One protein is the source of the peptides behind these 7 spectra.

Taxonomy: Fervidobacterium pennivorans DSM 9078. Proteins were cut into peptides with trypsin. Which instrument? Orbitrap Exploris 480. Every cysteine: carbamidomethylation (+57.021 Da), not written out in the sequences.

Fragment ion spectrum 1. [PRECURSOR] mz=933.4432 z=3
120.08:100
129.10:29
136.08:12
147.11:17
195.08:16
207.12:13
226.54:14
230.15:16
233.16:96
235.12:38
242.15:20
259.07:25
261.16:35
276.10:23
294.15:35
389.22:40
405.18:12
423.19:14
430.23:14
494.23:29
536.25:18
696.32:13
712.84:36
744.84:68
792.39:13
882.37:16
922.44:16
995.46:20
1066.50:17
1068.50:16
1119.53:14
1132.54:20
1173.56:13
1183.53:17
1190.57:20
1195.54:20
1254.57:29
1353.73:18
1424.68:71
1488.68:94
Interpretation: FLQM[+15.9949]FGDTALGIPHADFENALAEM[+15.9949]K [secure, 99%]
Peak annotations:
120.08 Imm-F
233.16 a2
1488.68 y13
1424.68 y13-CH4SO
744.84 y13++
389.22 b3
235.12 PH internal
712.84 y13-CH4SO++
294.15 y2
261.16 b2
129.10 y1-H2O
494.23 y4
1254.57 y11
276.10 QM[+15.9949] internal
995.46 b18-NH3++
242.15 LQ internal
1190.57 y11-CH4SO
536.25 b4
1183.53 y10
147.11 y1
230.15 y2-CH4SO
1068.50 y9
1119.53 y10-CH4SO
430.23 y4-CH4SO
423.19 y3
792.39 y7
696.32 y12++
207.12 PH-CO internal
405.18 y3-H2O

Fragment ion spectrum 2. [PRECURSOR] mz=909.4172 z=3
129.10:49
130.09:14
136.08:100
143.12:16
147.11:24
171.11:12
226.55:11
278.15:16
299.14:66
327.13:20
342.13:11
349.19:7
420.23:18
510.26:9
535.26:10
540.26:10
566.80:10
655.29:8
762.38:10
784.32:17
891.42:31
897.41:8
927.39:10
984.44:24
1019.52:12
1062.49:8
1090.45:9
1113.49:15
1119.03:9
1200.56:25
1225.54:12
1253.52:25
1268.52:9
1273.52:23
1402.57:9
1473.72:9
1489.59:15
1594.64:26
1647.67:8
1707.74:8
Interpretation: YYYDNNRTYPEDLKEQVDAAMK [secure, 99%]
Peak annotations:
136.08 Imm-Y
299.14 a2
129.10 y1-H2O
891.42 y8
1594.64 b12
1200.56 y20++
1253.52 b9
147.11 y1
327.13 b2
420.23 y4
278.15 y2
130.09 y1-NH3
1019.52 y9
342.13 PED internal
535.26 y5
762.38 y7
566.80 y10++
1090.45 b8
1119.03 y19++
1473.72 y13
510.26 y9++
1707.74 b13
349.19 y3

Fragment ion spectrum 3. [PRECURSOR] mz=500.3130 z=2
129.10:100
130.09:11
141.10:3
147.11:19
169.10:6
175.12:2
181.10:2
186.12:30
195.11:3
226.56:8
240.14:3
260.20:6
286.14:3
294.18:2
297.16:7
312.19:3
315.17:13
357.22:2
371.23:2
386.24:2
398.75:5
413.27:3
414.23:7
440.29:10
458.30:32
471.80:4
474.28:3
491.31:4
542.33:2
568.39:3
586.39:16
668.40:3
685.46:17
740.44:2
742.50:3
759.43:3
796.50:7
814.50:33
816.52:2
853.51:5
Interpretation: GKEVKPTLK [secure, 99%]
Peak annotations:
129.10 y1-H2O
814.50 y7
458.30 y4
186.12 b2
147.11 y1
685.46 y6
586.39 y5
315.17 b3
130.09 y1-NH3
440.29 y4-H2O
297.16 b3-H2O
414.23 b4
796.50 y7-H2O
169.10 b2-NH3
260.20 y2
853.51 b8
398.75 y7-H2O++
471.80 y8++
491.31 p-H2O++
312.19 PTL internal
568.39 y5-H2O
542.33 b5
294.18 PTL-H2O internal
386.24 a4
357.22 KEV internal

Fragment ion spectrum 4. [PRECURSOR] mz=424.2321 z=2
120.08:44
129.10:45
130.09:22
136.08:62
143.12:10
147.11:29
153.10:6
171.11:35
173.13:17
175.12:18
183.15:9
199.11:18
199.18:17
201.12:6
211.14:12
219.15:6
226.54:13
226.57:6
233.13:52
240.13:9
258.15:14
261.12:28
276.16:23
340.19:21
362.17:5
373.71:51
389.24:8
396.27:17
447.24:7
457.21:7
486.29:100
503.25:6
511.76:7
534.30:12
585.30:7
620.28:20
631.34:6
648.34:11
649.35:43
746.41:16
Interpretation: TPYPLEK [secure, 99%]
Peak annotations:
486.29 y4
136.08 Imm-Y
233.13 PY-CO internal
373.71 y6++
129.10 y1-H2O
649.35 y5
171.11 a2
147.11 y1
261.12 PY internal
276.16 y2
130.09 y1-NH3
340.19 PLE internal
199.11 b2
746.41 y6
258.15 y2-H2O
211.14 PL internal
183.15 PL-CO internal
389.24 y3
631.34 y5-H2O
503.25 YPLE internal
362.17 b3

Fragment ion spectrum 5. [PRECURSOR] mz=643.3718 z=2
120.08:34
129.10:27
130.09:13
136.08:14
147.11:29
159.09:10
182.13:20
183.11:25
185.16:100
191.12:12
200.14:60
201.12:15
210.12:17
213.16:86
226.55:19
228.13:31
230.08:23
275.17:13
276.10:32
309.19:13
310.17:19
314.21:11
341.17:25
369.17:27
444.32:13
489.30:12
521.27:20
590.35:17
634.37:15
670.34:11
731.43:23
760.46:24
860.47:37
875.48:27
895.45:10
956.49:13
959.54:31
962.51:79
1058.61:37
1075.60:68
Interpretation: QVVVETADALIK [secure, 99%]
Peak annotations:
200.14 a2
1058.61 y10
860.47 y8
228.13 b2
959.54 y9
147.11 y1
129.10 y1-H2O
731.43 y7
310.17 b3-NH3
210.12 b2-H2O
634.37 p-H2O++
130.09 y1-NH3
444.32 y4
309.19 b3-H2O
895.45 b9-H2O

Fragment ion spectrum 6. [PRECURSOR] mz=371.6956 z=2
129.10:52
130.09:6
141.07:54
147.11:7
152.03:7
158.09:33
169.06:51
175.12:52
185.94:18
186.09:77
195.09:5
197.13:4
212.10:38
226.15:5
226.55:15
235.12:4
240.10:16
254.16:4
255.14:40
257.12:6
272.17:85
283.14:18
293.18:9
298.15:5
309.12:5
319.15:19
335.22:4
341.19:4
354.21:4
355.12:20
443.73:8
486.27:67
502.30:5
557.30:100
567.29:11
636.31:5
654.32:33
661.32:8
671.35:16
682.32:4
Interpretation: ANADVPR [secure, 98%]
Peak annotations:
557.30 y5
272.17 y2
186.09 b2
486.27 y4
175.12 y1
169.06 b2-NH3
255.14 y2-NH3
654.32 y6-NH3
158.09 a2
355.12 b4-NH3
240.10 b3-NH3
671.35 y6
257.12 b3
354.21 y3-NH3
254.16 y2-H2O
197.13 VP internal

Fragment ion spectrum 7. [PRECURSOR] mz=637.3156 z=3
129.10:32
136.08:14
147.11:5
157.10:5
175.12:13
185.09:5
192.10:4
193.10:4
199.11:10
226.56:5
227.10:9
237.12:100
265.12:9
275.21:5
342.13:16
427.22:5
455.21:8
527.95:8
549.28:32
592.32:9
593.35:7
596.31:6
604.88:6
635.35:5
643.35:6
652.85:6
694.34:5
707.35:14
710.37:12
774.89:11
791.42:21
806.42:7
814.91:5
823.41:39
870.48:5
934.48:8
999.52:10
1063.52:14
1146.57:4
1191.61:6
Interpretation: TYPEDLKEQVDAAM[+15.9949]KR [secure, 99%]
Peak annotations:
237.12 a2
823.41 y14++
549.28 y14+++
791.42 y14-CH4SO++
342.13 PED internal
1063.52 y9
707.35 y6
136.08 Imm-Y
175.12 y1
710.37 y12++
774.89 y13++
199.11 PE-CO internal
999.52 y9-CH4SO
265.12 b2
592.32 y5
227.10 PE internal
934.48 y8
455.21 PEDL internal
806.42 y7
652.85 y11++
643.35 y6-CH4SO
1191.61 y10
596.31 y10++
870.48 y8-CH4SO
814.91 y14-NH3++

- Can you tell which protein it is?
  Pyruvate, phosphate dikinase (Ferpe_0884, H9UBV4).

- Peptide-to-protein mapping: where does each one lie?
  YYYDNNRTYPEDLKEQVDAAMK (54-75), TYPEDLKEQVDAAMKR (61-76), FLQMFGDTALGIPHADFENALAEMK (141-165), TPYPLEK (292-298), ANADVPR (544-550), QVVVETADALIK (725-736), GKEVKPTLK (825-833).

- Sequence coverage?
  Covered residues: 83/881 (9%).